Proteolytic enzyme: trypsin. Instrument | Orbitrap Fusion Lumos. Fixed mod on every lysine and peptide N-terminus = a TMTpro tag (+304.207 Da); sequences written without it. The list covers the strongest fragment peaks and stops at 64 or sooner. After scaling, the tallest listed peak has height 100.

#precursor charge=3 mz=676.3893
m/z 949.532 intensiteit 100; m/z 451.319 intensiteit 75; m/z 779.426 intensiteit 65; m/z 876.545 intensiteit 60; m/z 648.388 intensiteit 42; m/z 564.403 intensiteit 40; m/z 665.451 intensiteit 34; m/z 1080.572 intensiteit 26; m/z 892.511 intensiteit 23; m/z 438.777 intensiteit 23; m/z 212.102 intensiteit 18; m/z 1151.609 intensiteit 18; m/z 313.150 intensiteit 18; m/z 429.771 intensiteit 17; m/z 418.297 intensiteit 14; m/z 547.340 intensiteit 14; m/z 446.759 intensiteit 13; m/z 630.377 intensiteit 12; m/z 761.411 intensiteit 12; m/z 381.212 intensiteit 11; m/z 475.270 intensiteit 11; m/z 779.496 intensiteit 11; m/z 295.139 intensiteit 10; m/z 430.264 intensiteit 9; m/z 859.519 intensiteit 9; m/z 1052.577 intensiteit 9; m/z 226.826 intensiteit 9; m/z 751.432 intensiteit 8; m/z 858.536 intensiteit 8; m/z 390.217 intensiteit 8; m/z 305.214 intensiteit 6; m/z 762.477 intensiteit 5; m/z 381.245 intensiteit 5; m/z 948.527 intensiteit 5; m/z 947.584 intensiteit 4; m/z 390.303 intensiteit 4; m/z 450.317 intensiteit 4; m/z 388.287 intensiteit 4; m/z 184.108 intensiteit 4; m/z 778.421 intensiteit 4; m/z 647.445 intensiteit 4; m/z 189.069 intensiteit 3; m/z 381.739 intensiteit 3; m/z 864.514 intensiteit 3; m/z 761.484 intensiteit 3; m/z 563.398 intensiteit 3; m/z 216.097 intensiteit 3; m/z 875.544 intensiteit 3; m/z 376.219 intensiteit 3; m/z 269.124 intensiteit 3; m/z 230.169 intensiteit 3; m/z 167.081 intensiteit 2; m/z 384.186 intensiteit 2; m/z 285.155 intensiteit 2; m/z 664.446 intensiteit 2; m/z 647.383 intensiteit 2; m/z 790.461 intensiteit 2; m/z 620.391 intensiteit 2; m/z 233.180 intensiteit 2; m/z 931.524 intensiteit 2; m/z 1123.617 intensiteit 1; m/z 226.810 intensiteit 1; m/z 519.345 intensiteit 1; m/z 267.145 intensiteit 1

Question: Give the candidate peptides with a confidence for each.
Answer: IETMLGMAPNTLK (secure, 99%)

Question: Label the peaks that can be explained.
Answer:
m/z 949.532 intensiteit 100 [b6]; m/z 451.319 intensiteit 75 [y1]; m/z 779.426 intensiteit 65 [b4]; m/z 876.545 intensiteit 60 [y5]; m/z 648.388 intensiteit 42 [b3]; m/z 564.403 intensiteit 40 [y2]; m/z 665.451 intensiteit 34 [y3]; m/z 1080.572 intensiteit 26 [b7]; m/z 892.511 intensiteit 23 [b5]; m/z 438.777 intensiteit 23 [y5²⁺]; m/z 212.102 intensiteit 18 [int PN]; m/z 1151.609 intensiteit 18 [b8]; m/z 313.150 intensiteit 18 [int PNT]; m/z 429.771 intensiteit 17 [y5-H2O²⁺]; m/z 418.297 intensiteit 14 [b1]; m/z 547.340 intensiteit 14 [b2]; m/z 446.759 intensiteit 13 [?]; m/z 630.377 intensiteit 12 [b3-H2O]; m/z 761.411 intensiteit 12 [b4-H2O]; m/z 381.212 intensiteit 11 [?]; m/z 475.270 intensiteit 11 [?]; m/z 779.496 intensiteit 11 [y4]; m/z 295.139 intensiteit 10 [int PNT-H2O]; m/z 430.264 intensiteit 9 [y5-NH3²⁺]; m/z 859.519 intensiteit 9 [y5-NH3]; m/z 1052.577 intensiteit 9 [a7]; m/z 226.826 intensiteit 9 [?]; m/z 751.432 intensiteit 8 [a4]; m/z 858.536 intensiteit 8 [y5-H2O]; m/z 390.217 intensiteit 8 [?]; m/z 305.214 intensiteit 6 [intact tag]; m/z 762.477 intensiteit 5 [?]; m/z 381.245 intensiteit 5 [y4-H2O²⁺]; m/z 948.527 intensiteit 5 [?]; m/z 947.584 intensiteit 4 [y6]; m/z 390.303 intensiteit 4 [a1]; m/z 450.317 intensiteit 4 [?]; m/z 388.287 intensiteit 4 [?]; m/z 184.108 intensiteit 4 [int PN-CO]; m/z 778.421 intensiteit 4 [?]; m/z 647.445 intensiteit 4 [y3-H2O]; m/z 189.069 intensiteit 3 [int GM]; m/z 381.739 intensiteit 3 [y4-NH3²⁺]; m/z 864.514 intensiteit 3 [a5]; m/z 761.484 intensiteit 3 [y4-H2O]; m/z 563.398 intensiteit 3 [?]; m/z 216.097 intensiteit 3 [int NT]; m/z 875.544 intensiteit 3 [?]; m/z 376.219 intensiteit 3 [?]; m/z 269.124 intensiteit 3 [?]; m/z 230.169 intensiteit 3 [?]; m/z 167.081 intensiteit 2 [?]; m/z 384.186 intensiteit 2 [int APNT]; m/z 285.155 intensiteit 2 [?]; m/z 664.446 intensiteit 2 [?]; m/z 647.383 intensiteit 2 [?]; m/z 790.461 intensiteit 2 [?]; m/z 620.391 intensiteit 2 [a3]; m/z 233.180 intensiteit 2 [?]; m/z 931.524 intensiteit 2 [b6-H2O]; m/z 1123.617 intensiteit 1 [a8]; m/z 226.810 intensiteit 1 [?]; m/z 519.345 intensiteit 1 [a2]; m/z 267.145 intensiteit 1 [?]

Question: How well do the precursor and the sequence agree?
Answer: The calculated m/z comes out at 676.3890, for an error of +0.4 ppm.

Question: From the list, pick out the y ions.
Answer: y1, y2, y3, y4, y5 and y6.

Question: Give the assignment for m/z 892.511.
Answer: The identity of the m/z 892.511 peak is b5: the first 5 residues (IETML), charge 1+.

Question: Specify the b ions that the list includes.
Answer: b1, b2, b3, b4, b5, b6, b7 and b8.